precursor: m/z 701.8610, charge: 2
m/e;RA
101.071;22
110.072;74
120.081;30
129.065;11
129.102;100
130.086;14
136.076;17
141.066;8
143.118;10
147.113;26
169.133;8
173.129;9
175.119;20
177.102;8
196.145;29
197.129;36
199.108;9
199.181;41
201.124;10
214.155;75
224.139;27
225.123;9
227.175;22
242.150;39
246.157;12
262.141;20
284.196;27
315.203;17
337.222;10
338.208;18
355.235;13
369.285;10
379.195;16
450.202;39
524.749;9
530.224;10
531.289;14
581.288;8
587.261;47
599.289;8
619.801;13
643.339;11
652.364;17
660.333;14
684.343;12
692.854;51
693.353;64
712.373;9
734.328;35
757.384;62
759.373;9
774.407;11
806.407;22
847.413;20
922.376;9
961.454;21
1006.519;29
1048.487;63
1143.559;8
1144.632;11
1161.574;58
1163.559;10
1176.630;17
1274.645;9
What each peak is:
  147.113 y1
  262.141 y2
  450.202 y4
  587.261 y5
  734.328 y6
  847.413 y7
  961.454 y8
  1048.487 y9
  524.749 y9^2
  1161.574 y10
  581.288 y10^2
  1274.645 y11
  242.150 b2
  355.235 b3
  129.102 y1-H2O
  130.086 y1-NH3
  1143.559 y10-H2O
  224.139 b2-H2O
  225.123 b2-NH3
  337.222 b3-H2O
  338.208 b3-NH3
  652.364 b6-NH3
  619.801 b11-H2O^2
  101.071 a1
  214.155 a2
  692.854 precursor-H2O^2
  693.353 precursor-NH3^2
  173.129 internal LS-CO
  199.181 internal LL-CO
  201.124 internal LS
  227.175 internal LL
  110.072 Imm-H
  120.081 Imm-F
Peptide call: QLLSNLFHGMDK
Chance of being right: 0.99
Calculated mass: 1401.7075 Da
Explained intensity: 67%
Source protein: Eukaryotic translation initiation factor 3 subunit M (EIF3M, Q7L2H7)
Position in protein: 104-115
Protein's organism: Homo sapiens
Neutral mass: 1401.707 Da
Order not fixed by the main ion series: G9-M10

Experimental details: The sample material stems from Homo sapiens. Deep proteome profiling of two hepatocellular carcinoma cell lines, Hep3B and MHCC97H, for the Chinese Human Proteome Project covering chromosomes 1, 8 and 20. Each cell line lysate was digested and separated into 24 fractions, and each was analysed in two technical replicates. The sample: run type: fraction series; strain: Hep3B; material: cells; health: hepatocellular carcinoma; method: Q Exactive, data-dependent LC-MS/MS; fraction: fraction 16. Fragmented by HCD.